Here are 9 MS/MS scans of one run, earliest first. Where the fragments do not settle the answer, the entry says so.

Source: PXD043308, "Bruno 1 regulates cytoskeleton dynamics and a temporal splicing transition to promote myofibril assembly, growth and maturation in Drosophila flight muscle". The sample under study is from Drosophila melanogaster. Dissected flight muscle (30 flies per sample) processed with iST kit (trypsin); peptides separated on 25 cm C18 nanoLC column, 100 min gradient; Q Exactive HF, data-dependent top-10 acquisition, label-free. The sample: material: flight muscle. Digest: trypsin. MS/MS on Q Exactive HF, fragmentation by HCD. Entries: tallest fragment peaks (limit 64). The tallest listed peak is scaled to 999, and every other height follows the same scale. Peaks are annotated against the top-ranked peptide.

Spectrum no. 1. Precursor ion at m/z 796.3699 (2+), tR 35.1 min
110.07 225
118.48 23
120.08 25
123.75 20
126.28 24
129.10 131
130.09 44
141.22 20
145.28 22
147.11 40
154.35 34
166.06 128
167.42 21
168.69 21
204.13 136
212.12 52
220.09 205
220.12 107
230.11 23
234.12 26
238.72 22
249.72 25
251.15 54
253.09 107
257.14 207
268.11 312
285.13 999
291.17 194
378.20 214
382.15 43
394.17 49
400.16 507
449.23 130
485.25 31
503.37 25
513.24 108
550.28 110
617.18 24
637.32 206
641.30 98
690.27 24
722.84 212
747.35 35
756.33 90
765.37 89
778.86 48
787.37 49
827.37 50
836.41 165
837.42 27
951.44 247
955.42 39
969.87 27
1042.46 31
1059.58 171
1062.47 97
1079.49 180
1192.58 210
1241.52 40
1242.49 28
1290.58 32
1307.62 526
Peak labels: 147.11 [y1 +K]; 204.13 [y2 +G]; 291.17 [y3 +S]; 378.20 [y4 +S]; 449.23 [y5 +A]; 550.28 [y6 +T]; 637.32 [y7 +S]; 765.37 [y8 +Q]; 836.41 [y9 +A]; 951.44 [y10 +D]; 1079.49 [y11 +Q]; 1192.58 [y12 +L]; 1307.62 [y13 +D]; 722.84 [y14++ +H]; 285.13 [b2 +FH]; 400.16 [b3 +D]; 513.24 [b4 +L]; 641.30 [b5 +Q]; 756.33 [b6 +D]; 827.37 [b7 +A]; 955.42 [b8 +Q]; 1042.46 [b9 +S]; 129.10 [y1-H2O]; 130.09 [y1-NH3]; 1062.47 [y11-NH3]; 1290.58 [y13-NH3]; 382.15 [b3-H2O]; 257.14 [a2]; 485.25 [a4]; 787.37 [precursor-H2O++]; 253.09 [internal-HD]; 110.07 [immonium H]; 120.08 [immonium F]
What it could be:
  FHDLQDAQSTASSGK, near certain, 99%
Calculated mass: 1590.7274 Da
Mass error: -1.4 ppm
Intensity explained: 77%

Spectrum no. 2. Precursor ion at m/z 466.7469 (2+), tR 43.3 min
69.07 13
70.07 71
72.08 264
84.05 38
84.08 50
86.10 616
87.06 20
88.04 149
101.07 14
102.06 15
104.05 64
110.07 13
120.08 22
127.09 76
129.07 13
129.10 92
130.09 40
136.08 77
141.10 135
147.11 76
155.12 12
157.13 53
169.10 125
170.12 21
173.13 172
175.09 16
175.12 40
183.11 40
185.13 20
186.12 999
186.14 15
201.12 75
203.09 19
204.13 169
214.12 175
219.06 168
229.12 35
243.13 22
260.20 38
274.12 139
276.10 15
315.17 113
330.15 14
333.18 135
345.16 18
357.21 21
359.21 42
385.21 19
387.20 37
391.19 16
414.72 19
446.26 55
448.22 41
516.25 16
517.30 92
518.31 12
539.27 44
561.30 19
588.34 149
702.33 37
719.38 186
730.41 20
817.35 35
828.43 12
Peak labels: 147.11 [y1 +K]; 204.13 [y2 +G]; 333.18 [y3 +E]; 446.26 [y4 +I]; 517.30 [y5 +A]; 588.34 [y6 +A]; 719.38 [y7 +M]; 214.12 [b2 +NV]; 345.16 [b3 +M]; 129.10 [y1-H2O]; 130.09 [y1-NH3]; 315.17 [y3-H2O]; 87.06 [a1]; 186.12 [a2]; 157.13 [internal-AI-CO]; 175.09 [internal-MA-CO]; 185.13 [internal-AI]; 203.09 [internal-MA]; 243.13 [internal-IE]; 274.12 [internal-MAA]; 385.21 [internal-AAIE]; 387.20 [internal-MAAI]; 72.08 [immonium V]; 84.05 [immonium E-H2O]; 84.08 [immonium K-NH3]; 86.10 [immonium L/I]; 102.06 [immonium E]; 104.05 [immonium M]
What it could be:
  NVMAAIEGK, near certain, 99%
Calculated mass: 931.4797 Da
Mass error: -0.5 ppm
Intensity explained: 69%
Taxon: Drosophila melanogaster

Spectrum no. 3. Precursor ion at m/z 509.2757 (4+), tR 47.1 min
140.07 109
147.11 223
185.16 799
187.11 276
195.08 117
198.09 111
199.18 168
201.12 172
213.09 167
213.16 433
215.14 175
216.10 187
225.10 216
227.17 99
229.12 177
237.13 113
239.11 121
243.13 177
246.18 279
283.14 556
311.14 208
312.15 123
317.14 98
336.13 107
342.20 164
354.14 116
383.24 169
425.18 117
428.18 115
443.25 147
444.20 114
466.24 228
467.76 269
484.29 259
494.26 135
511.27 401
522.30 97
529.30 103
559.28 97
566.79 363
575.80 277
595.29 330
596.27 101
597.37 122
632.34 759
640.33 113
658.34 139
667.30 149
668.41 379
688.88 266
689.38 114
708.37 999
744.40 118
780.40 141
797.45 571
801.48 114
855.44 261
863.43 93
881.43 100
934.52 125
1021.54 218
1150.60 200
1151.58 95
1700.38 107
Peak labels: 147.11 [y1 +K]; 246.18 [y2 +V]; 383.24 [y3 +H]; 484.29 [y4 +T]; 597.37 [y5 +I]; 668.41 [y6 +A]; 797.45 [y7 +E]; 934.52 [y8 +H]; 467.76 [y8++]; 1021.54 [y9 +S]; 511.27 [y9++]; 575.80 [y10++ +E]; 632.34 [y11++ +I]; 688.88 [y12++ +I]; 213.16 [b2 +IV]; 342.20 [b3 +E]; 443.25 [b4 +T]; 658.34 [b6 +SQ]; 566.79 [y10-H2O++]; 744.40 [y13-NH3++]; 640.33 [b6-H2O]; 185.16 [a2]; 198.09 [internal-SQ-H2O]; 199.18 [internal-II-CO]; 201.12 [internal-VE-CO]; 215.14 [internal-IT]; 216.10 [internal-SQ]; 225.10 [internal-SH]; 227.17 [internal-II]; 229.12 [internal-VE]; 237.13 [internal-HV]; 239.11 [internal-TH]; 243.13 [internal-IE]; 317.14 [internal-TSQ]; 336.13 [internal-ESH-H2O]; 354.14 [internal-ESH]; 425.18 [internal-SHEA]
What it could be:
  IVETSQIIESHEAITHVK, near certain, 99%
Calculated mass: 2033.0793 Da
Mass error: -2.8 ppm
Intensity explained: 63%
Taxon: Drosophila melanogaster
Probable second peptide in the scan: YFLEYQR, 2+, precursor 509.75. Ions: 311.14 [b2]; 466.24 [y3]; 595.29 [y4]; 708.37 [y5]; 855.44 [y6]

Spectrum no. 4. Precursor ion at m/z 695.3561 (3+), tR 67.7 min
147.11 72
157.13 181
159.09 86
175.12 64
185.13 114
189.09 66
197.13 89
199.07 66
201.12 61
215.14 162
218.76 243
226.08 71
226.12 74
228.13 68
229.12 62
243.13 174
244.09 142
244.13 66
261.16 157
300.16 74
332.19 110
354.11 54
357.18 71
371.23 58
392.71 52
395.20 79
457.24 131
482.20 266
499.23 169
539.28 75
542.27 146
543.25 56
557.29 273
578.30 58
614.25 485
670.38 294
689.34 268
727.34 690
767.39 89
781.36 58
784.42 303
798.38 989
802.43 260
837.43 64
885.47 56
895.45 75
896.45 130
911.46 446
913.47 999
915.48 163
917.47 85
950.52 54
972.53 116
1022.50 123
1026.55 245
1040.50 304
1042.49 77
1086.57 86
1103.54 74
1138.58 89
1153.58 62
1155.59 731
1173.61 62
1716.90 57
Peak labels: 175.12 [y1 +R]; 917.47 [y8]; 1103.54 [y9 +W]; 228.13 [b2 +LN]; 689.34 [precursor-H2O+++]; 159.09 [immonium W]
What it could be:
  LNPASQELQWSEDVLAQR, toss-up, 60%

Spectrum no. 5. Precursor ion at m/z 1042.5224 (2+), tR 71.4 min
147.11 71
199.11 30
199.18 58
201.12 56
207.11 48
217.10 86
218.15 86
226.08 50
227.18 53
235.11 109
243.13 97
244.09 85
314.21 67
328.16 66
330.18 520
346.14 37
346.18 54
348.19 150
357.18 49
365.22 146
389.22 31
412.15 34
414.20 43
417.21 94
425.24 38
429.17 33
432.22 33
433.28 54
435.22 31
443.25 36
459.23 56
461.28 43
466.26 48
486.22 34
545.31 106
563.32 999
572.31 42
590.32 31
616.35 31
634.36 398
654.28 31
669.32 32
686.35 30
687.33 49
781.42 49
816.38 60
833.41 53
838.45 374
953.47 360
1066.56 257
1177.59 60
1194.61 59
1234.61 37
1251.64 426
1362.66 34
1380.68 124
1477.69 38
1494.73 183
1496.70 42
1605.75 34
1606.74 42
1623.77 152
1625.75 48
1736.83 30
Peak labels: 147.11 [y1 +K]; 218.15 [y2 +A]; 365.22 [y3 +F]; 466.26 [y4 +T]; 563.32 [y5 +P]; 634.36 [y6 +A]; 781.42 [y7 +F]; 838.45 [y8 +G]; 953.47 [y9 +D]; 1066.56 [y10 +I]; 1194.61 [y11 +Q]; 1251.64 [y12 +G]; 1380.68 [y13 +E]; 1494.73 [y14 +N]; 1623.77 [y15 +E]; 235.11 [b2 +FS]; 348.19 [b3 +L]; 461.28 [b4 +L]; 590.32 [b5 +E]; 833.41 [b7 +NE]; 201.12 [y2-NH3]; 545.31 [y5-H2O]; 616.35 [y6-H2O]; 1177.59 [y11-NH3]; 1234.61 [y12-NH3]; 1362.66 [y13-H2O]; 1477.69 [y14-NH3]; 1605.75 [y15-H2O]; 1606.74 [y15-NH3]; 217.10 [b2-H2O]; 330.18 [b3-H2O]; 572.31 [b5-H2O]; 686.35 [b6-H2O]; 687.33 [b6-NH3]; 816.38 [b7-NH3]; 207.11 [a2]; 433.28 [a4]; 199.11 [internal-PT]; 199.18 [internal-LL-CO]; 226.08 [internal-EN-H2O]; 227.18 [internal-LL]; 243.13 [internal-LE]; 244.09 [internal-EN]; 314.21 [internal-SLL]; 357.18 [internal-LEN]; 417.21 [internal-FAPT]; 429.17 [internal-NEGQ]; 443.25 [internal-SLLE]; 486.22 [internal-LENE]
What it could be:
  FSLLENEGQIDGFAPTFAK, near certain, 99%
Calculated mass: 2083.0262 Da
Mass error: +1.9 ppm
Intensity explained: 91%
Taxon: Drosophila melanogaster

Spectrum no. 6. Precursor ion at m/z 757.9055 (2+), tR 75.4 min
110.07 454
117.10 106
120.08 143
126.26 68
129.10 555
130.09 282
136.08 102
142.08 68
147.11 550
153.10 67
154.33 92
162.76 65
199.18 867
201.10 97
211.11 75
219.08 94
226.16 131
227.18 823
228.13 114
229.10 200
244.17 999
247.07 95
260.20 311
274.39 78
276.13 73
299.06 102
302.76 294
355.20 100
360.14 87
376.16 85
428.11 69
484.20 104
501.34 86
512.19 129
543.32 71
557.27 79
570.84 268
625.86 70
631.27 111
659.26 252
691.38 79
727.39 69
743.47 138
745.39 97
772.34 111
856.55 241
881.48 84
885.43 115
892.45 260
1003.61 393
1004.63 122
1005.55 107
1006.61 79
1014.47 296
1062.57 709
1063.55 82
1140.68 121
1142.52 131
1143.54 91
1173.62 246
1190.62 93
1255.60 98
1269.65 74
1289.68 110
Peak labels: 147.11 [y1 +K]; 260.20 [y2 +L]; 501.34 [y4 +QI]; 743.47 [y6 +LE]; 856.55 [y7 +I]; 1003.61 [y8 +F]; 1140.68 [y9 +H]; 570.84 [y9++]; 247.07 [b2 +DM]; 512.19 [b4 +QH]; 659.26 [b5 +F]; 772.34 [b6 +I]; 885.43 [b7 +L]; 1014.47 [b8 +E]; 1142.52 [b9 +Q]; 1255.60 [b10 +I]; 129.10 [y1-H2O]; 130.09 [y1-NH3]; 691.38 [y11-H2O++]; 219.08 [a2]; 631.27 [a5]; 110.07 [immonium H]; 120.08 [immonium F]
What it could be:
  DMQHFILEQILK, near certain, 99%
Calculated mass: 1513.7963 Da
Mass error: +0.1 ppm
Intensity explained: 41%
Taxon: Drosophila melanogaster
Probable second peptide in the scan: LIVQGLFQIMEPK, 2+, precursor 758.43. Ions: 227.18 [b2]; 244.17 [y2]; 745.39 [y6]; 892.45 [y7]; 1005.55 [y8]; 1062.57 [y9]; 1190.62 [y10]

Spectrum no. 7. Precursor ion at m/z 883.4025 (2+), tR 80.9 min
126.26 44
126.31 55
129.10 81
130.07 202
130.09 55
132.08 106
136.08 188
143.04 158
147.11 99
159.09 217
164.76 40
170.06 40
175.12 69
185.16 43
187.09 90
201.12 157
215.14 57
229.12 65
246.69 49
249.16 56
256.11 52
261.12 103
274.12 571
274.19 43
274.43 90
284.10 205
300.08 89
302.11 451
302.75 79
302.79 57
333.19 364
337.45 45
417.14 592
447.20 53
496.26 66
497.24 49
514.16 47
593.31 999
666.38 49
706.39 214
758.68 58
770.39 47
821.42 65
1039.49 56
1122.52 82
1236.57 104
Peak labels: 147.11 [y1 +K]; 333.19 [y2 +W]; 496.26 [y3 +Y]; 593.31 [y4 +P]; 706.39 [y5 +L]; 821.42 [y6 +D]; 1122.52 [y8 +DW]; 1236.57 [y9 +N]; 302.11 [b2 +DW]; 417.14 [b3 +D]; 129.10 [y1-H2O]; 130.09 [y1-NH3]; 284.10 [b2-H2O]; 274.12 [a2]; 201.12 [internal-DL-CO]; 229.12 [internal-DL]; 261.12 [internal-PY]; 447.20 [internal-PYW]; 136.08 [immonium Y]; 159.09 [immonium W]
What it could be:
  DWDLNDWDLPYWK, very likely, 90%
Calculated mass: 1764.7784 Da
Mass error: +6.8 ppm
Intensity explained: 73%
Taxon: Drosophila melanogaster

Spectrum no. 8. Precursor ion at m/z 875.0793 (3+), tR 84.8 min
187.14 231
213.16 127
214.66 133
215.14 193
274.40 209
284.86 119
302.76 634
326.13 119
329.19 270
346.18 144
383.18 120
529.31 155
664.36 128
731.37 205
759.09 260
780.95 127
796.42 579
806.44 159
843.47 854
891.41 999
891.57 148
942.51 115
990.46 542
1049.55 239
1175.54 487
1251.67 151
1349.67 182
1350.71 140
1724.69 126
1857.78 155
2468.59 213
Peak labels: 329.19 [y3 +GPR]; 529.31 [y5 +SI]; 731.37 [y7 +SD]; 990.46 [y9 +VC(cam)]; 1175.54 [y11 +GQ]; 891.41 [b8]
What it could be:
  MTAINSC(cam)IEVDLTGQVC(cam)SDSIGPR, very likely, 90%
Calculated mass: 2622.2088 Da
Mass error: +2.8 ppm
Intensity explained: 32%
Taxon: Drosophila melanogaster

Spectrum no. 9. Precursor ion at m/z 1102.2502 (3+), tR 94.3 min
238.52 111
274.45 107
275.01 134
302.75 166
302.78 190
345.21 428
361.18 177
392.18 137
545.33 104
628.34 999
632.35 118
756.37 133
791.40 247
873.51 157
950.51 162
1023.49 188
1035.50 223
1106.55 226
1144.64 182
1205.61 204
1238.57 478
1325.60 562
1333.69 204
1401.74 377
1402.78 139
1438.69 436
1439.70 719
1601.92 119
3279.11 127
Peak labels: 345.21 [y3 +PTK]; 545.33 [y5 +SL]; 632.35 [y6 +S]; 873.51 [y9 +AVA]; 1144.64 [y12 +ATV]; 1401.74 [y15 +GEA]; 1035.50 [b9]; 1106.55 [b10 +A]; 1205.61 [b11 +V]; 1333.69 [b12 +Q]
What it could be:
  EALQHLDEVAVQLEQSLGEAATVAVASSLPTK, very likely, 90%
Calculated mass: 3303.7198 Da
Mass error: +2.7 ppm
Intensity explained: 29%